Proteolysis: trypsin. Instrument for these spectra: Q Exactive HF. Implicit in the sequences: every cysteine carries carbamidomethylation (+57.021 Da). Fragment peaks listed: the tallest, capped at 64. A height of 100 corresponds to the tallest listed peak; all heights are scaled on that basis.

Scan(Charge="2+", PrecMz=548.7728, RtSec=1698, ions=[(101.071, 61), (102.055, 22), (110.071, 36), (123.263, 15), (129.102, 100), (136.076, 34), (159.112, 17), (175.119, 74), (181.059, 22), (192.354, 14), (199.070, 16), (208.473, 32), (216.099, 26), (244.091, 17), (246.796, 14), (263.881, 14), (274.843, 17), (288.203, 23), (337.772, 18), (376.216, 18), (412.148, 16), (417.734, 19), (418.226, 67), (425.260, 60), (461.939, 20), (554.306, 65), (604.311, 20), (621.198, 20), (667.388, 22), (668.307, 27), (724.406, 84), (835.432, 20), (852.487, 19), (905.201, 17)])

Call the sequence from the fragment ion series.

Neutral precursor mass: 1095.531 Da, from m/z 548.7728 at charge 2+.

y series, reading in from the C-terminus, initial value water plus a proton (19.018):
y1 175.119: +156.101 = R
y2 288.203: +113.084 = L/I
y3 425.260: +137.057 = H
y4 554.306: +129.046 = E
y5 667.388: +113.082 = L/I
y6 724.406: +57.018 = G
From the final y ion to the full peptide (MH+): 372.13 = residues not identified by this step

Combined: [gap 372.13]GLEHLR. These steps give only the mass of each gap. L stands for leucine or isoleucine, which have the same mass.

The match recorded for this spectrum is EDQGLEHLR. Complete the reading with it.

EDQ accounts for the 372.13 gap (calc. 372.128).
The whole peptide comes to 1095.531 Da, against 1095.531 measured.

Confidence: very high, 99%
Explained peaks: imm(Q) 101.071, a1 102.055, imm(H) 110.071, y1 175.119, internal-DQ-28 216.099, internal-DQ 244.091, y2 288.203, b4-18 412.148, y7-18^2+ 417.734, y7-17^2+ 418.226, y3 425.260, y4 554.306, y5 667.388, y6 724.406, y7-17 835.432